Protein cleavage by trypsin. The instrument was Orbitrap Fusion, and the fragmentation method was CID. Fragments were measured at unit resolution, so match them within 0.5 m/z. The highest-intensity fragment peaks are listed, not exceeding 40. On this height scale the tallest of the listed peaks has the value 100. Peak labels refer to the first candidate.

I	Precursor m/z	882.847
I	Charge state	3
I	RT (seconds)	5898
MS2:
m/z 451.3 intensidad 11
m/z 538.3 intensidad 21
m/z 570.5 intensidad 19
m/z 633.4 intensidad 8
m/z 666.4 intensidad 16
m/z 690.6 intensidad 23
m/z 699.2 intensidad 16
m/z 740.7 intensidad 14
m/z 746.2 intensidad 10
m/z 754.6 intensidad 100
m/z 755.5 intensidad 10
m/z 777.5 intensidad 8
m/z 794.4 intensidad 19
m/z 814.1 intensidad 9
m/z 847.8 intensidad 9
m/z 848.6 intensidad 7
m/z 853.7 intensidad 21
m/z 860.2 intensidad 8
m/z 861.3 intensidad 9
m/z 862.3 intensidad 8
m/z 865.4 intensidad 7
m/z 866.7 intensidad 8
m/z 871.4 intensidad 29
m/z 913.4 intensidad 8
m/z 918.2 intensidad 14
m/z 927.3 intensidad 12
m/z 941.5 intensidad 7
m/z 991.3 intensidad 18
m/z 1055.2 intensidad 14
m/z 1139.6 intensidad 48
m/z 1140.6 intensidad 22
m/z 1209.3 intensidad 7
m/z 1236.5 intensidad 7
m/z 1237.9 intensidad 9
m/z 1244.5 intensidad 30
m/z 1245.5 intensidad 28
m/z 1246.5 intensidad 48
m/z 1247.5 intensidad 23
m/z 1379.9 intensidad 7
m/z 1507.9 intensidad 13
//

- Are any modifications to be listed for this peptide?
  Yes, record a TMTpro tag on the N-terminus, a TMTpro tag on K1 and a TMTpro tag on K16.

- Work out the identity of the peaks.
  451.3,y1
538.3,y2
570.5,y7++
633.4,b7++
666.4,y3
690.6,b8++
754.6,b9++
777.5,y4-NH3
794.4,y4
853.7,b11++
918.2,b12-H2O++
927.3,b12++
941.5,y5
991.3,b13++
1055.2,b14++
1139.6,y7
1140.6,y7 iso1
1379.9,b8
1507.9,b9

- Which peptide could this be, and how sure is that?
  (+304.21)-K(+304.21)LGTSGLNQPTFQQSK(+304.21)
Conf.: firm, 99%